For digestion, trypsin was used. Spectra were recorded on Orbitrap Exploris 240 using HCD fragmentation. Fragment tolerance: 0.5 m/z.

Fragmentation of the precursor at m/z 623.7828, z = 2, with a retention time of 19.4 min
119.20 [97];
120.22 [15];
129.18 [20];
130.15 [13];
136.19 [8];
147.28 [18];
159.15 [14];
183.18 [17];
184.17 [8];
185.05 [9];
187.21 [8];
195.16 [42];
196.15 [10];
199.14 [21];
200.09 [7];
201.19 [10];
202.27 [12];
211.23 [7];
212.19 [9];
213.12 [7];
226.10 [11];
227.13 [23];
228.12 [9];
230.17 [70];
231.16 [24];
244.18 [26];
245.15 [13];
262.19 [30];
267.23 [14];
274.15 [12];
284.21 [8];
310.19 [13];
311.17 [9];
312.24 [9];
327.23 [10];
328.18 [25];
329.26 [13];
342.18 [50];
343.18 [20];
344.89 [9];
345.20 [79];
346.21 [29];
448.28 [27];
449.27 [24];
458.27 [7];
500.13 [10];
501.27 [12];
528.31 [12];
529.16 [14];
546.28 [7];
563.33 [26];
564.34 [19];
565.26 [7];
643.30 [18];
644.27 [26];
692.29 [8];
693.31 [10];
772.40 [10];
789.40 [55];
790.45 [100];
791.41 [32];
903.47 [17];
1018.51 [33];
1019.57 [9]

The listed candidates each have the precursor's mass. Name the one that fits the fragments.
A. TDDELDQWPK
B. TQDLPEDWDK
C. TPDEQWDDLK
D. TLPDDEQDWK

Option B, TQDLPEDWDK. Looking at matched b and y ions, we get 3 for A, 10 for B, 2 for C and 3 for D.

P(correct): 99%
Assigned peaks:
  129.18 y1-H2O
  147.28 y1
  159.15 imm(W)
  202.27 a2
  212.19 b2-H2O
  230.17 b2
  244.18 y2-H2O
  262.19 y2
  327.23 b3-H2O
  328.18 b3-NH3
  345.20 b3
  448.28 y3
  458.27 b4
  546.28 y4-NH3
  563.33 y4
  692.29 y5
  772.40 y6-NH3
  789.40 y6